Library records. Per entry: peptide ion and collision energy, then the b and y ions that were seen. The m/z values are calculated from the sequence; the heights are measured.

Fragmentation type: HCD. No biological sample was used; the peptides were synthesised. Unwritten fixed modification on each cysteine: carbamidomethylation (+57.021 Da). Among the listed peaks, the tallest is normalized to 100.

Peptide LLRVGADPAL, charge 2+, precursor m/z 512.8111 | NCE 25
132.102, 29 "y_1" / 203.139, 4 "y_2" / 227.175, 5 "b_2" / 300.192, 44 "y_3" / 363.219, 8 "b_7^2" / 383.277, 6 "b_3"
411.745, 68 "b_8^2" / 415.219, 5 "y_4" / 447.264, 45 "b_9^2" / 482.345, 2 "b_4" / 610.404, 6 "b_6" / 642.346, 3 "y_7"
725.430, 100 "b_7" / 798.447, 10 "y_8" / 822.483, 7 "b_8" / 893.520, 53 "b_9" / 911.531, 3 "y_9"

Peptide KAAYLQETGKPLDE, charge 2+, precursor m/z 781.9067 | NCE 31
148.060, 6 "y_1" / 200.139, 9 "b_2" / 263.087, 13 "y_2" / 271.176, 14 "b_3" / 376.171, 4 "y_3" / 434.240, 19 "b_4"
473.224, 100 "y_4" / 547.324, 25 "b_5" / 594.325, 14 "b_11^2" / 601.319, 6 "y_5" / 650.867, 15 "b_12^2" / 658.341, 19 "y_6"
675.382, 15 "b_6" / 708.380, 28 "b_13^2" / 759.388, 21 "y_7" / 804.425, 20 "b_7" / 888.431, 20 "y_8" / 905.473, 12 "b_8"
962.494, 13 "b_9" / 1016.490, 16 "y_9" / 1090.589, 52 "b_10" / 1129.573, 19 "y_10" / 1292.637, 10 "y_11" / 1363.674, 11 "y_12"
1434.711, 9 "y_13"

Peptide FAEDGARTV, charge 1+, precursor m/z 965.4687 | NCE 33
219.113, 5 "b_2" / 219.134, 3 "y_2" / 375.235, 3 "y_3" / 446.272, 2 "y_4" / 463.182, 2 "b_4" / 503.294, 100 "y_5"
520.204, 2 "b_5" / 591.241, 3 "b_6" / 618.321, 15 "y_6" / 747.342, 15 "b_7" / 818.400, 3 "y_8" / 848.390, 4 "b_8"

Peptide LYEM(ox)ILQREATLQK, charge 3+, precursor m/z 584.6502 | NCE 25
147.113, 3 "y_1" / 275.171, 2 "y_2" / 277.155, 17 "b_2" / 388.255, 1 "y_3" / 406.197, 2 "b_3" / 423.246, 4 "y_7^2"
487.275, 6 "y_8^2" / 489.303, 2 "y_4" / 543.817, 10 "y_9^2" / 553.233, 2 "b_4" / 560.340, 2 "y_5" / 596.805, 1 "b_9^2"
600.359, 7 "y_10^2" / 666.317, 2 "b_5" / 673.877, 18 "y_11^2" / 738.398, 100 "y_12^2" / 739.390, 36 "b_12^2" / 819.930, 39 "y_13^2"

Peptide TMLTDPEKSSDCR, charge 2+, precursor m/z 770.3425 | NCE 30
175.119, 5 "y_1" / 233.095, 53 "b_2" / 335.150, 79 "y_2" / 346.180, 16 "b_3" / 489.719, 32 "y_8^2" / 597.756, 21 "y_10^2"
624.241, 16 "y_5" / 654.298, 42 "y_11^2" / 719.819, 16 "y_12^2" / 978.431, 100 "y_8" / 1194.505, 26 "y_10" / 1205.535, 37 "b_11"
1307.590, 5 "y_11"

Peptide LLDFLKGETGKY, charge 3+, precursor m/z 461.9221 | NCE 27
182.081, 6 "y_1" / 227.175, 14 "b_2" / 310.176, 3 "y_2" / 342.202, 3 "b_3" / 367.198, 2 "y_3" / 391.706, 4 "y_7^2"
448.248, 8 "y_8^2" / 468.245, 5 "y_4" / 489.271, 3 "b_4" / 521.782, 19 "y_9^2" / 579.295, 100 "y_10^2" / 635.838, 49 "y_11^2"
654.309, 16 "y_6" / 782.404, 11 "y_7" / 895.488, 5 "y_8"

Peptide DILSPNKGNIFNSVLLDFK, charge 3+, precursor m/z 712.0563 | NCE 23
147.113, 3 "y_1" / 229.118, 68 "b_2" / 294.181, 16 "y_2" / 342.202, 36 "b_3" / 409.208, 11 "y_3" / 429.234, 25 "b_4"
468.263, 5 "y_8^2" / 470.248, 8 "b_9^2" / 522.292, 14 "y_4" / 526.790, 18 "b_10^2" / 541.798, 9 "y_9^2" / 600.325, 9 "b_11^2"
635.376, 35 "y_5" / 657.346, 5 "b_12^2" / 700.862, 15 "b_13^2" / 734.445, 16 "y_6" / 750.396, 3 "b_14^2" / 804.941, 2 "y_14^2"
806.938, 5 "b_15^2" / 821.477, 27 "y_7" / 825.446, 2 "b_8" / 853.467, 80 "y_15^2" / 863.480, 1 "b_16^2" / 896.983, 97 "y_16^2"
935.520, 50 "y_8" / 939.489, 33 "b_9" / 953.525, 100 "y_17^2" / 1052.573, 29 "b_10" / 1082.588, 25 "y_9" / 1195.672, 2 "y_10"
1199.642, 5 "b_11" / 1366.737, 2 "y_12" / 1499.785, 1 "b_14" / 1612.869, 1 "b_15"